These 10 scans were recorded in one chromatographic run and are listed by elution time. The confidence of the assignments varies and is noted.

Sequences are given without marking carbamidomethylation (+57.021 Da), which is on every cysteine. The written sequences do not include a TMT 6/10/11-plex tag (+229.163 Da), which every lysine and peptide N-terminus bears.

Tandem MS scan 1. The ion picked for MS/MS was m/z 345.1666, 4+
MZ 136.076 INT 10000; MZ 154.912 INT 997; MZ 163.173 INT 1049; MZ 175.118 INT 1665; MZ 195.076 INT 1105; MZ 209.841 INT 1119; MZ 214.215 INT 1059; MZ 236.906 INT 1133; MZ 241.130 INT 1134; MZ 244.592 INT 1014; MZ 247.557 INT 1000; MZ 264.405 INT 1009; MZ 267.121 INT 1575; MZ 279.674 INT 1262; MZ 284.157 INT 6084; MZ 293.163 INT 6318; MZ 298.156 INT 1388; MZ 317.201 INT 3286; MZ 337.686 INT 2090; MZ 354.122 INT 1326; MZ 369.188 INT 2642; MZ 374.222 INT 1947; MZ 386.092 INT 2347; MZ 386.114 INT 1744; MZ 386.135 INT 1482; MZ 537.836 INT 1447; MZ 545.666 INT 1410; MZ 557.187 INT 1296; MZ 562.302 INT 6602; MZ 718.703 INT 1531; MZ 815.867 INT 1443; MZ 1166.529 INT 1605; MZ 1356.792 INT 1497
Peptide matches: none found

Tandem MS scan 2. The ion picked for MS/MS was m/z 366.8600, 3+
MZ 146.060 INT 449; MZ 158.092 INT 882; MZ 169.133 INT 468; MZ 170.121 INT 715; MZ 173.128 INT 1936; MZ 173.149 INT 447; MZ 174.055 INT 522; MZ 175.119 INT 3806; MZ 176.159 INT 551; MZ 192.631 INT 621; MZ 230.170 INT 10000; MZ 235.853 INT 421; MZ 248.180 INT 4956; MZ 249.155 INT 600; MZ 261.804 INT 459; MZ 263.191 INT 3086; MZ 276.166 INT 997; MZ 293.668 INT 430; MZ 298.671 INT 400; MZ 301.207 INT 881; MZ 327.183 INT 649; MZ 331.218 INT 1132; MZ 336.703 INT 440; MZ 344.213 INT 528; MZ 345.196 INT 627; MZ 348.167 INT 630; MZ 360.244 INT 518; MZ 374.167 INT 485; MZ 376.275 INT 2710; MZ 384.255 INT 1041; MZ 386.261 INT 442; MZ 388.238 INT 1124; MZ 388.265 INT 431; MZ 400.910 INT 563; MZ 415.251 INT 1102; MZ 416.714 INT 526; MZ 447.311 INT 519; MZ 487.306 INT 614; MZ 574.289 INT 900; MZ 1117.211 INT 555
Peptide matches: not identified

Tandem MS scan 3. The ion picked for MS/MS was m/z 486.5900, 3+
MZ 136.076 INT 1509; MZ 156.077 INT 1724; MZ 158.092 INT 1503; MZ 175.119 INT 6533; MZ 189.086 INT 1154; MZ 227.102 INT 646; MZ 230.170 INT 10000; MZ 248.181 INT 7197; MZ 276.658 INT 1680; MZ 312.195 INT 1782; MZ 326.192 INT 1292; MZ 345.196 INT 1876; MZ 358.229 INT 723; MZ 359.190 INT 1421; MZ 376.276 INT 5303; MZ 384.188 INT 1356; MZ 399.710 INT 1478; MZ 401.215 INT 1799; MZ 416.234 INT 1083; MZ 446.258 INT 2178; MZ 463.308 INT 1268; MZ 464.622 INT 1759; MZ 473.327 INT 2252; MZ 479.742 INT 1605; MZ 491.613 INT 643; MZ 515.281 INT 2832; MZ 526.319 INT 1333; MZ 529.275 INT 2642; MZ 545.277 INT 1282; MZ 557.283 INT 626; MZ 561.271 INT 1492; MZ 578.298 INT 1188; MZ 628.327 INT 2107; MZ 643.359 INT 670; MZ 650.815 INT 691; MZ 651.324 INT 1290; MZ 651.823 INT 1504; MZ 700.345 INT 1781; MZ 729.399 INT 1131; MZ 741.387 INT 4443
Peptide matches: no peptide assigned

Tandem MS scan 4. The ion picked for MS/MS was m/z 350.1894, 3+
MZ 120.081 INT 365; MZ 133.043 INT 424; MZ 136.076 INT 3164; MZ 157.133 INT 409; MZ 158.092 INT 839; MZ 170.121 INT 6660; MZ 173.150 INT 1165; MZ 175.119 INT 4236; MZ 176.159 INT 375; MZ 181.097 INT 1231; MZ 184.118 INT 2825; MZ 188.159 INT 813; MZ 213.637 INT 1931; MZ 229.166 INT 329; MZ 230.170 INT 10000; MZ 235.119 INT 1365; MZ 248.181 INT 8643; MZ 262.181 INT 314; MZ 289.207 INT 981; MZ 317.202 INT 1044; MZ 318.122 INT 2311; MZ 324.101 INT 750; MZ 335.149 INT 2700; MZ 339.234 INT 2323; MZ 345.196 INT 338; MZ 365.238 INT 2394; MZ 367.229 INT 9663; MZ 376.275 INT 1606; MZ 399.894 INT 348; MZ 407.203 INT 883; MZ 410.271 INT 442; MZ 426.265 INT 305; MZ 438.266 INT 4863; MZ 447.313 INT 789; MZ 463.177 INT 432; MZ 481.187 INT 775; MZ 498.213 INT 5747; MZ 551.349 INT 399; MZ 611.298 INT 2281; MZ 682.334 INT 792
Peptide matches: unidentified

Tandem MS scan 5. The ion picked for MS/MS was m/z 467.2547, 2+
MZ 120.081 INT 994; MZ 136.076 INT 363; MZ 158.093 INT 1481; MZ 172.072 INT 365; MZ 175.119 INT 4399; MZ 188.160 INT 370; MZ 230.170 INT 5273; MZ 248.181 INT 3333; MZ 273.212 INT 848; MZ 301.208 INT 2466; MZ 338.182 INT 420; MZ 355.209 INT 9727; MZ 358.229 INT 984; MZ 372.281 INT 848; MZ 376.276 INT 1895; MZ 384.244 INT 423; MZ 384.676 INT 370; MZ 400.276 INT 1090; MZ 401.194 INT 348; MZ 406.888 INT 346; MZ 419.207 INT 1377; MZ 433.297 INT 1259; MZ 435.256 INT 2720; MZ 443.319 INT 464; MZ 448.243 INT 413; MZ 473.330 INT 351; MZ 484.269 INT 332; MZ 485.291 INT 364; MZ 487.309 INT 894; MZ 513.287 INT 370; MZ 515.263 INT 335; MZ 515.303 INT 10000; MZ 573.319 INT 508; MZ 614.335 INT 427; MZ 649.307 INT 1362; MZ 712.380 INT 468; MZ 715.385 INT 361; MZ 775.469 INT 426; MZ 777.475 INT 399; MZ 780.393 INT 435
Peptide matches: no reliable match

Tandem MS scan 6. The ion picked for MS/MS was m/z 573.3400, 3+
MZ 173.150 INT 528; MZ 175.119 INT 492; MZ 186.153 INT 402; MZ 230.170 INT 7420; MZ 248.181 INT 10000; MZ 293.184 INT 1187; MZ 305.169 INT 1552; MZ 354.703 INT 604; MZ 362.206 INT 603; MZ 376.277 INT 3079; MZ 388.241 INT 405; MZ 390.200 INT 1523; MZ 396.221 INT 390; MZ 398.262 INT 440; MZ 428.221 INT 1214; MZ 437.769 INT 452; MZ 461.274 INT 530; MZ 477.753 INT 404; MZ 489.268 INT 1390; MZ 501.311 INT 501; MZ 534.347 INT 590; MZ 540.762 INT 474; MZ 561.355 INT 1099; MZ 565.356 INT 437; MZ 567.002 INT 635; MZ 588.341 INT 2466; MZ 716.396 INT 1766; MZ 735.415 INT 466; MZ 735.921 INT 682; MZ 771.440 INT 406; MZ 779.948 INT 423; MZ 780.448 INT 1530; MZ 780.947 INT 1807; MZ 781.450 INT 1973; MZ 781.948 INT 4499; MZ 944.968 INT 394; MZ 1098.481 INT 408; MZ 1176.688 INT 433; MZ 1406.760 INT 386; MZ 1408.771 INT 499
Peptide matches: no peptide assigned

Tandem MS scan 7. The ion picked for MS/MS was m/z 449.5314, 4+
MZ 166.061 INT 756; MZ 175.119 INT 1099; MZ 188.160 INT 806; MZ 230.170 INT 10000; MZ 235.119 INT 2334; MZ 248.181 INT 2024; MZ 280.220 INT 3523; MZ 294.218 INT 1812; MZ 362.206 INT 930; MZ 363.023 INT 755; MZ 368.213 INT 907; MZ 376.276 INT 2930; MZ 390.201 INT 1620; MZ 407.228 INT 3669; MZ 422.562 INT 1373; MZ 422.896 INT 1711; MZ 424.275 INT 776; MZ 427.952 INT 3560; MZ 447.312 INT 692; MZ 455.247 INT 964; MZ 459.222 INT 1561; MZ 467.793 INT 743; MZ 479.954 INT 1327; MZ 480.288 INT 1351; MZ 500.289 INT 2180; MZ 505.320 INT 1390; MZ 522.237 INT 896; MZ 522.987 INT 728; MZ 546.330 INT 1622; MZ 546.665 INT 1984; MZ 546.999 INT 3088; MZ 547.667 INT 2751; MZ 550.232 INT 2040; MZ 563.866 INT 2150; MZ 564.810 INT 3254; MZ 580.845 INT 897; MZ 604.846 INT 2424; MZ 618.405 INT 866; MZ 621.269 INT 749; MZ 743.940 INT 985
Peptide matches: {"KPYSSRLEK": "95%"}
Monoisotopic mass: 1794.0972 Da
Bond coverage: 6 of 8
Organism: Homo sapiens
Ion assignments: 230.17 (tag ion); 294.22 (b_1(2+)); 376.28 (y_1); 424.28 (b_3(2+)); 467.79 (b_4(2+)); 505.32 (y_2); 580.85 (b_6-NH3(2+)); 604.85 (y_8(2+)); 618.41 (y_3)

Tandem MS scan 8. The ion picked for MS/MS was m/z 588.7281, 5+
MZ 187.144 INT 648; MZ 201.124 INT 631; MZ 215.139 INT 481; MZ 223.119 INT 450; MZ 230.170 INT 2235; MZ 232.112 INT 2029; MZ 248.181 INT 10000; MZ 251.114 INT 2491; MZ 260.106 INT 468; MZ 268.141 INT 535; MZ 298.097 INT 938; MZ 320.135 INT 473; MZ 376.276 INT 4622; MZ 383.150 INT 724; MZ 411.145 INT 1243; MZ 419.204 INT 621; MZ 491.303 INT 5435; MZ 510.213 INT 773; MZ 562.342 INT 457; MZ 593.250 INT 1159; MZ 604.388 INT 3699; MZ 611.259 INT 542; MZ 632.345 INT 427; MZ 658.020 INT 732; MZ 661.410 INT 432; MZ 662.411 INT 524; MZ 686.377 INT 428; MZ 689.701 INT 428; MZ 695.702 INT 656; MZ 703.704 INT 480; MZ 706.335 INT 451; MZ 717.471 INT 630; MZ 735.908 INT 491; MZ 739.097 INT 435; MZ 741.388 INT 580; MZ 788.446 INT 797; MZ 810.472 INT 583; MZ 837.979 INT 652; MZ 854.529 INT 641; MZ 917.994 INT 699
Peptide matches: no confident match

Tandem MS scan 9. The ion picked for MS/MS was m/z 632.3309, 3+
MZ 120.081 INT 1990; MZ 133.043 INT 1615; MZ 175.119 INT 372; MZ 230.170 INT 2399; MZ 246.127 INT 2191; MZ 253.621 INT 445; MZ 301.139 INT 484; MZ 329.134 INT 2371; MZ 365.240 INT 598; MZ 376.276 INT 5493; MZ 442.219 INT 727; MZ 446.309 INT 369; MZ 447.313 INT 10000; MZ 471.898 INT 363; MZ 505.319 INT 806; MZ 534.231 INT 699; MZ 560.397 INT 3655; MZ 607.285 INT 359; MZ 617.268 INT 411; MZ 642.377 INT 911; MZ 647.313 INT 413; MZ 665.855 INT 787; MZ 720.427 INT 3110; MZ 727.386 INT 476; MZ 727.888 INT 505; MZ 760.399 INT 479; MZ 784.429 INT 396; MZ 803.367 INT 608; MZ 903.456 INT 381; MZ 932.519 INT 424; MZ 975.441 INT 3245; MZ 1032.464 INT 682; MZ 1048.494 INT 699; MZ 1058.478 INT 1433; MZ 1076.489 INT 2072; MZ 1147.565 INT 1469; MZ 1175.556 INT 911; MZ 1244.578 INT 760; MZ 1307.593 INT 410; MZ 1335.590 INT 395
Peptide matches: unidentified

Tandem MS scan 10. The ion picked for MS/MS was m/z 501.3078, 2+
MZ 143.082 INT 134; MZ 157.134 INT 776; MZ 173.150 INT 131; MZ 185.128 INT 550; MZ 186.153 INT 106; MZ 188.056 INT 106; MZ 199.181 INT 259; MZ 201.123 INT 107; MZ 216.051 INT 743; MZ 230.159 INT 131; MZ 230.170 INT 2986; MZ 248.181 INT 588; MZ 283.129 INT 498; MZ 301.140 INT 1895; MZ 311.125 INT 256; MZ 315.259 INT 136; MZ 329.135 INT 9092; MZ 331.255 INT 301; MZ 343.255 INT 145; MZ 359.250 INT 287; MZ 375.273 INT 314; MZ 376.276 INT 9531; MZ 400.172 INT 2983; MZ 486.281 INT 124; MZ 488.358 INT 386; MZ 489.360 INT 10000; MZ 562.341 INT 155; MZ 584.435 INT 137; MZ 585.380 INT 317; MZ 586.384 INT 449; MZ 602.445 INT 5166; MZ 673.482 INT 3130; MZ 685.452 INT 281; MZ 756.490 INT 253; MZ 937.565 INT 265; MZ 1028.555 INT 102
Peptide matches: no confident match

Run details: Source organism: Homo sapiens. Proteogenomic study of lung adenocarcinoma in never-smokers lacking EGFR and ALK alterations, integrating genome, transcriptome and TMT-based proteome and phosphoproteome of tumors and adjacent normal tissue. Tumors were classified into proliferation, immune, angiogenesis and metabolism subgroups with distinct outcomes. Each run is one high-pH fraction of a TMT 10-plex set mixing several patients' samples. Sample conditions: material: lung tissue; clinical group: never-smoker lung adenocarcinoma without EGFR or ALK alteration; extract: tryptic peptides, high-pH reversed-phase fraction, global proteome; fraction: 22. Peptides were produced with trypsin as the protease. Data were collected with HCD fragmentation on Q Exactive.